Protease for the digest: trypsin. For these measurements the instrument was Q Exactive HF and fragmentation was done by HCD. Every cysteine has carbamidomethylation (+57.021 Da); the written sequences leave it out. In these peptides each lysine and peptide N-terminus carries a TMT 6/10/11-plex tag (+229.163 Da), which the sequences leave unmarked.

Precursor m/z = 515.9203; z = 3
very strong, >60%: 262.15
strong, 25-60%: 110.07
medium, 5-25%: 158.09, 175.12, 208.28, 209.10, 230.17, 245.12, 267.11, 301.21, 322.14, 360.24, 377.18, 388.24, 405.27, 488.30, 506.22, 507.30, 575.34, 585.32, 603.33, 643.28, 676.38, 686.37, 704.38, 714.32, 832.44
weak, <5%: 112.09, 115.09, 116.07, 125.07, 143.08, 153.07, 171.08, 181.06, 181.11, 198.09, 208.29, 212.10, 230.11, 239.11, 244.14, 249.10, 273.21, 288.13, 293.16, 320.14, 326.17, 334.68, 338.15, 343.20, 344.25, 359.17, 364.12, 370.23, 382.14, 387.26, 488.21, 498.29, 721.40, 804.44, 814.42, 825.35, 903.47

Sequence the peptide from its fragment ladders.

With m/z 515.9203 and charge 3+, the precursor has a neutral mass of 1544.739 Da.

y series, C-terminal residue first, counted from water plus a proton (19.018):
y1 175.12: +156.10 = R
y2 262.15: +87.03 = S
y3 377.18: +115.03 = possibly D
y4 506.22: +129.04 = E
y5 643.28: +137.06 = H
y6 714.32: +71.04 = A
Interval from the last y ion to the full peptide (MH+): 831.43 = a gap, not read here

b-ion series, N-terminus onward, starting at 1.007 (a proton):
b1 301.21: +300.20 = A with the terminal +229.16
b2 388.24: +87.03 = S
b4 603.33: +215.09 = a mass that would fit N + T, or Q + S
b5 704.38: +101.05 = T
b6 832.44: +128.06 = Q
b7 903.47: +71.03 = A

Result: AS<215.09>TQAHE<115.03>SR, incomplete where a mass is shown.

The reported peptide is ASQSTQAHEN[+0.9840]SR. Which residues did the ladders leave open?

215.09 = QS (calculated 215.091)
115.03 = N[+0.9840] (calculated 115.027)
Total: 1544.738 Da calculated, 1544.739 Da from the precursor.

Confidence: 99%
Assignments: Imm-H at 110.07, Imm-R-NH3 at 112.09, y1-NH3 at 158.09, y1 at 175.12, internal AH-CO at 181.11, internal AH at 209.10, internal TQ-H2O at 212.10, internal TQ at 230.11, tag ion at 230.17, internal HE-CO at 239.11, y2-H2O at 244.14, y2-NH3 at 245.12, internal HE-H2O at 249.10, y2 at 262.15, internal HE at 267.11, a1 at 273.21, b1 at 301.21, internal AHE-H2O at 320.14, y5++ at 322.14, internal AHE at 338.15, y3-H2O at 359.17, a2 at 360.24, internal HEN[+0.9840]-H2O at 364.12, b2-H2O at 370.23, y3 at 377.18, internal HEN[+0.9840] at 382.14, b2 at 388.24, y4-H2O at 488.21, a3 at 488.30, b3-H2O at 498.29, y4 at 506.22, a4 at 575.34, b4-H2O at 585.32, b4 at 603.33, y5 at 643.28, a5 at 676.38, b5-H2O at 686.37, b5 at 704.38, y6 at 714.32, a6 at 804.44, b6-H2O at 814.42, y7-NH3 at 825.35, b6 at 832.44, b7 at 903.47